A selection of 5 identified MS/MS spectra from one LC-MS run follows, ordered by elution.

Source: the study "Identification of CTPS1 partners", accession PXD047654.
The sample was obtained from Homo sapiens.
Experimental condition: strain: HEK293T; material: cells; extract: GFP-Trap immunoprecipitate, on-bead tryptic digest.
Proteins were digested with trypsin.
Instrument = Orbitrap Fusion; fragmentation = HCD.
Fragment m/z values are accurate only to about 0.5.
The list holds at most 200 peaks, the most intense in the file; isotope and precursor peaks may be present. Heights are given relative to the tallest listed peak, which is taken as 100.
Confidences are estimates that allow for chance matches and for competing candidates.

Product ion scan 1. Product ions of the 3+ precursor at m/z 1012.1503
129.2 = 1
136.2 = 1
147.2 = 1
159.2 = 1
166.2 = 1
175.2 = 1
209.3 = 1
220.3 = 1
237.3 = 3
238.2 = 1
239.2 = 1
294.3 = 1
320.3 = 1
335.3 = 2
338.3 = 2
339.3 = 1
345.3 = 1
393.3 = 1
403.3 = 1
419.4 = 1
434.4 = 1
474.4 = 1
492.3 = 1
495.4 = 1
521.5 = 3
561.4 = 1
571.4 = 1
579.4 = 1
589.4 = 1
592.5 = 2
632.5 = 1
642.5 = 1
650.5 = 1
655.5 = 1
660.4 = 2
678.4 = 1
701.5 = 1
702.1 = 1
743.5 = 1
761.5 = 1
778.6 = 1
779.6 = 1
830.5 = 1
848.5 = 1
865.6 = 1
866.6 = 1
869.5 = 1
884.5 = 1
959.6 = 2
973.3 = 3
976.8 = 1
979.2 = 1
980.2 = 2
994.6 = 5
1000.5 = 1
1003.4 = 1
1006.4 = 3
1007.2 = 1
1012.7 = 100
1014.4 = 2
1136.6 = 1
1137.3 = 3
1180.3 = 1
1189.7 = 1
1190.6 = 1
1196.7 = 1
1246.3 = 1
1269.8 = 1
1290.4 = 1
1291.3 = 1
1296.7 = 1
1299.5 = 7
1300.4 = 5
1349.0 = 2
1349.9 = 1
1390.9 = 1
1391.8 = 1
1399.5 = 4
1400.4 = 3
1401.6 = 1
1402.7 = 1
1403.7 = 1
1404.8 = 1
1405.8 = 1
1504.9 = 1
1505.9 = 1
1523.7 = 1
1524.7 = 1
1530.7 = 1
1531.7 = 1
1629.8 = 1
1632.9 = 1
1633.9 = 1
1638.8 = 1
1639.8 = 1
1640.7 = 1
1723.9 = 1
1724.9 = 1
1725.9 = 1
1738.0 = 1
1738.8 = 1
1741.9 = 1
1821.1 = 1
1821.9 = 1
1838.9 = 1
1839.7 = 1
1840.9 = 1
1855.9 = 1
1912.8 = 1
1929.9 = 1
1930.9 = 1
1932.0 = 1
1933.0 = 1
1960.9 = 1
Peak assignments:
y1 175.2
y9 959.6
y11 1189.7
y13++ 701.5
y15 1629.8
y18 1929.9
y21++ 1136.6
y24++ 1299.5
y24+++ 866.6
y25++ 1349.0
y26++ 1399.5
y27+++ 979.2
b2 237.3
b3 338.3
b9++ 495.4
b15 1632.9
b16++ 865.6
b21++ 1180.3
y6-NH3 571.4
y24-H2O++ 1290.4
b3-H2O 320.3
b4-H2O 419.4
b14-H2O++ 743.5
a2 209.3
y11 M+1 1190.6
b15 M+1 1633.9
Interpretation: VHTVPLDARDGNEVEPDDDHFSIGVGSR with an M+1 precursor (good, 95%)
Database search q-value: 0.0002
Species: Homo sapiens
Order not shown by the fragments: P5-D7, A8-R9, G11-E13, V14-E15, H20-F21, S22-S27

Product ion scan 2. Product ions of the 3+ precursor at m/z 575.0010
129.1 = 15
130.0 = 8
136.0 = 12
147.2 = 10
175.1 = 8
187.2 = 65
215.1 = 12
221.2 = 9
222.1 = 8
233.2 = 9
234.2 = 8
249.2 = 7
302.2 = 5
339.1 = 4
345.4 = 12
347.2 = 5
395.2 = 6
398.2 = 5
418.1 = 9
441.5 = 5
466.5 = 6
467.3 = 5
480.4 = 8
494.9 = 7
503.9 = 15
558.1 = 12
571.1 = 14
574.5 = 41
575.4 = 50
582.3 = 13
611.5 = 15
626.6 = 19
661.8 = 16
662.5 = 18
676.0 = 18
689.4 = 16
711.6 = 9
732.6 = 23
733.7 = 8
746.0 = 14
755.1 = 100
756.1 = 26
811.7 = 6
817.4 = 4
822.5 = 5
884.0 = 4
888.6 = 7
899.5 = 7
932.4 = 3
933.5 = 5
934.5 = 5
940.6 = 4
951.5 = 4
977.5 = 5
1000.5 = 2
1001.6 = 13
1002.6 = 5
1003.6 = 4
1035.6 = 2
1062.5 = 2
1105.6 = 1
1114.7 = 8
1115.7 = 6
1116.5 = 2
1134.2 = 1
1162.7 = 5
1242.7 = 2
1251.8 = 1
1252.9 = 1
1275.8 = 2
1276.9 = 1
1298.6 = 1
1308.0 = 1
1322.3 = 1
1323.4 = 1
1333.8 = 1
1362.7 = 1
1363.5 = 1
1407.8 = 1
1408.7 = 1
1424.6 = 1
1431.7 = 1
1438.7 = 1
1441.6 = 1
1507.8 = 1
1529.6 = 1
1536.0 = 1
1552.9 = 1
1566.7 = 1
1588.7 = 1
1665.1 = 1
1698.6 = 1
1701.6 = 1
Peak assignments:
y1 147.2
y3 347.2
y7 817.4
y9 1001.6
y10 1114.7
y10++ 558.1
y11 1251.8
y11++ 626.6
y12++ 661.8
y13++ 711.6
y14++ 755.1
y14+++ 503.9
y15++ 811.7
b2 215.1
b3 302.2
b10 977.5
b13++ 689.4
y1-H2O 129.1
b10-H2O++ 480.4
a2 187.2
y11+++ or b8++ 418.1
y9 M+1 1002.6
y11 M+1 1252.9
Interpretation: TISVAHLLAARQDLSK (firm, 99%)
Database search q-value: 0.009
Species: Homo sapiens
Order not shown by the fragments: L8-A9, R11-D13, L14-S15

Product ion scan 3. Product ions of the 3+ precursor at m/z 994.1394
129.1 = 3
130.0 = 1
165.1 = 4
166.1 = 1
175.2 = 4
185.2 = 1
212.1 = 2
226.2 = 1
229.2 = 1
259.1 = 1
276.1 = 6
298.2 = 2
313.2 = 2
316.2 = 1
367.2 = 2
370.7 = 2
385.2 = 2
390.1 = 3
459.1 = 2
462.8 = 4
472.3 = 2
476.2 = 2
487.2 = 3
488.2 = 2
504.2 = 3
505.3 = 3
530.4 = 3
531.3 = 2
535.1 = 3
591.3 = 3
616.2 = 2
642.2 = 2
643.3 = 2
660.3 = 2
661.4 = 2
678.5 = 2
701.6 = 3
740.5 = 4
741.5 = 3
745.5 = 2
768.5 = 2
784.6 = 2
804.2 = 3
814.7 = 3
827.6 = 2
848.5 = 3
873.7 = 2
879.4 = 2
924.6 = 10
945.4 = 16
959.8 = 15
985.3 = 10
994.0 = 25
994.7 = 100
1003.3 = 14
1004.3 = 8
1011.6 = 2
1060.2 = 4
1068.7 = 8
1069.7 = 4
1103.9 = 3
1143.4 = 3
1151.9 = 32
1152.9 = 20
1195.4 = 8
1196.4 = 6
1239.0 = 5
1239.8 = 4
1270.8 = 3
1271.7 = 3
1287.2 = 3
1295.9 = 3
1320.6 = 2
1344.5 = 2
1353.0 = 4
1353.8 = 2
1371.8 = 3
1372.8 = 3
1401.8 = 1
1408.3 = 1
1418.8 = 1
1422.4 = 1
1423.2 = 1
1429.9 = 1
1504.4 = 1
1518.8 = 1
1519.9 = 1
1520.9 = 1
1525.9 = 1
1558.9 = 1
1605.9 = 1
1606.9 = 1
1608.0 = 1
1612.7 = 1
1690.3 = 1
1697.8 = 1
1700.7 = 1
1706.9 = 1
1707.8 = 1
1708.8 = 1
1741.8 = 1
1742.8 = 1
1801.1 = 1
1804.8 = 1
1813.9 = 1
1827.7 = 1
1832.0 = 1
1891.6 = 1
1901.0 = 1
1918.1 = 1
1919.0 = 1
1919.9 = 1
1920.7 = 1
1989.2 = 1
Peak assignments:
y1 175.2
y5 530.4
y7 740.5
y7++ 370.7
y8 827.6
y9 924.6
y9++ 462.8
y10 1011.6
y11 1068.7
y11++ 535.1
y13 1270.8
y14 1371.8
y15 1518.8
y16 1605.9
y17 1706.9
y19 1919.0
y19++ 959.8
y20++ 1003.3
y21++ 1060.2
y22++ 1103.9
y23++ 1151.9
y23+++ 768.5
y24++ 1195.4
y25++ 1239.0
y27++ 1353.0
y28+++ 945.4
b2 276.1
b3 390.1
b4 504.2
b5 591.3
b19++ 985.3
y26-H2O++ 1287.2
y28-H2O++ 1408.3
b2-NH3 259.1
b4-NH3 487.2
b6-H2O 660.3
y11 M+1 1069.7
y13 M+1 1271.7
y14 M+1 1372.8
y15 M+1 1519.9
y16 M+1 1606.9
y17 M+1 1707.8
y19 M+1 1919.9
Interpretation: M(ox)QNNSSPSISPN(deam)TSFTSDGSPSPLGGIKR (good, 85%)
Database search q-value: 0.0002
Species: Homo sapiens
Order not shown by the fragments: P11-N12, S17-D18, P23-L24, G25-K28

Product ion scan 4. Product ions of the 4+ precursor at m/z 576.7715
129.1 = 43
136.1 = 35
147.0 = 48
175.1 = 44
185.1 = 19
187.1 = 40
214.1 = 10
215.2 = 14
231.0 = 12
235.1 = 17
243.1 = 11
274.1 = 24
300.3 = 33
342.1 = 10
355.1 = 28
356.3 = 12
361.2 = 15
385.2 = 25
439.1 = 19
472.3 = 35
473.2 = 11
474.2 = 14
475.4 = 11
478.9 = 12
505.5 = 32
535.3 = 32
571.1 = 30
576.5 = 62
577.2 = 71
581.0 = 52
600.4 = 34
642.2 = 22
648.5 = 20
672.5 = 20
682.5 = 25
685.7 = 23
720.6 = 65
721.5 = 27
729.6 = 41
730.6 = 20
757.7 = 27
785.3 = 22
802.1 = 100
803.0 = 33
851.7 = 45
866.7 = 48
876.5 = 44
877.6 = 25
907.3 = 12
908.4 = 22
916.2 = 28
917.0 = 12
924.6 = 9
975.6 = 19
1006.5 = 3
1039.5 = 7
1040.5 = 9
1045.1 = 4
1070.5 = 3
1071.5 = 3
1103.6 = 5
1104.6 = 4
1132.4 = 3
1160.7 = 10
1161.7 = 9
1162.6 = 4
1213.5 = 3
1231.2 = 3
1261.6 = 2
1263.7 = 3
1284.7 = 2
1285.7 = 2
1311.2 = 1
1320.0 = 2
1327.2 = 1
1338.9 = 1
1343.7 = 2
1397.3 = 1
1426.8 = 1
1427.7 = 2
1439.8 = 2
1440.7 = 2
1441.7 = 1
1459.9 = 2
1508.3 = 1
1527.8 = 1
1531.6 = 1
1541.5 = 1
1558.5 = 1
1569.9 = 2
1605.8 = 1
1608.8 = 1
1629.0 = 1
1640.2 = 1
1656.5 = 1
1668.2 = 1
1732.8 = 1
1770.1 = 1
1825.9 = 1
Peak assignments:
y3 385.2
y4 472.3
y5 600.4
y6 729.6
y7 876.5
y7++ 439.1
y8 975.6
y9 1103.6
y10 1160.7
y10++ 581.0
y11++ 785.3
y12++ 866.7
y13++ 916.2
b4 361.2
b5 474.2
b3-H2O 214.1
a2 147.0
y1 or b2 175.1
b14-NH3++ or b14-H2O++ 908.4
Y immonium 136.1
y4 M+1 473.2
y6 M+1 730.6
y7 M+1 877.6
y9 M+1 1104.6
y10 M+1 1161.7
Interpretation: SSGEIVYC(gsh)GQVFEKSPLR (good, 90%)
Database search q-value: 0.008
Species: Homo sapiens
Order not shown by the fragments: S1-E4, P16-R18

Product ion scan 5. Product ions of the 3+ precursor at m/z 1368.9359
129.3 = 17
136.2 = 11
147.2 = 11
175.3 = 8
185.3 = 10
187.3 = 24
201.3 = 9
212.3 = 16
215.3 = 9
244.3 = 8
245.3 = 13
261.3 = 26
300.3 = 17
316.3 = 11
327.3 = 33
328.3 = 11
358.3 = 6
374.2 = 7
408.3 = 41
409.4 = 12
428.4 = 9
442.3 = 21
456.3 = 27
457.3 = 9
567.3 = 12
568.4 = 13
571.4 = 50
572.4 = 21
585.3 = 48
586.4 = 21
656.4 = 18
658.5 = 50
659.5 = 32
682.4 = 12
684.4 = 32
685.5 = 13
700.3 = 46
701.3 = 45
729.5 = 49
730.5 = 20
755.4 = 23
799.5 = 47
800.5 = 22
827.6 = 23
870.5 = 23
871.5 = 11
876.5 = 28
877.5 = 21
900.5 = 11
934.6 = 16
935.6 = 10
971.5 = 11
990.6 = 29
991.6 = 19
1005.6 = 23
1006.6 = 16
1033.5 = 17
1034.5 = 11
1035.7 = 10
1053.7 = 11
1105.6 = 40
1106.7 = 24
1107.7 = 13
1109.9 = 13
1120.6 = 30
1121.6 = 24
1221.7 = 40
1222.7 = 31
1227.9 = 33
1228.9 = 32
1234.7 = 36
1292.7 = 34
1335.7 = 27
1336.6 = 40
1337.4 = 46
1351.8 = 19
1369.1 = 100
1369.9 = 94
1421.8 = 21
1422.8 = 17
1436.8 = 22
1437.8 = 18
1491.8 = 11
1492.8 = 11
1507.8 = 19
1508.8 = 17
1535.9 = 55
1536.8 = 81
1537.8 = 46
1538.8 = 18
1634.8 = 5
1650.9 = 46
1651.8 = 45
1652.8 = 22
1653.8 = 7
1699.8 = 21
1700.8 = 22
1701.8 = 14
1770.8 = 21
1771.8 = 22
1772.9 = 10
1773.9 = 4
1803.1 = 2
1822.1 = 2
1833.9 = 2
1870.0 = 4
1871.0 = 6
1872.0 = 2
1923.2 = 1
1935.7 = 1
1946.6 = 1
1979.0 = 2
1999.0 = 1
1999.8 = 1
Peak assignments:
y1 147.2
y2 261.3
y3 408.3
y4 571.4
y5 658.5
y6 729.5
y7 876.5
y8 1005.6
y9 1120.6
y10 1221.7
y11 1292.7
y12 1421.8
y13 1536.8
y14 1699.8
y15 1770.8
y16 1870.0
y17 1999.0
y21++ 1227.9
b2 215.3
b7 827.6
b8 990.6
b9 1105.6
b10 1234.7
b11 1335.7
b12 1436.8
b13 1535.9
b14 1650.9
b18++ 1053.7
b26++ 1492.8
y2-NH3 244.3
y31-H2O++ 1822.1
a2 187.3
a13 1507.8
a16 1833.9
Y immonium 136.2
y3 M+1 409.4
y6 M+1 730.5
b8 M+1 991.6
y8 M+1 1006.6
b9 M+1 1106.7
y9 M+1 1121.6
y10 M+1 1222.7
y12 M+1 1422.8
b12 M+1 1437.8
y13 M+1 1537.8
b14 M+1 1651.8
y14 M+1 1700.8
y15 M+1 1771.8
y17 M+1 1999.8
Interpretation: TIDNQRVYDETTVDPNDEEVAYDEATDEFASYFNK with an M+1 precursor (firm, 98%)
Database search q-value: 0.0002
Species: Homo sapiens
Order not shown by the fragments: T1-I2, D3-V7, P15-E18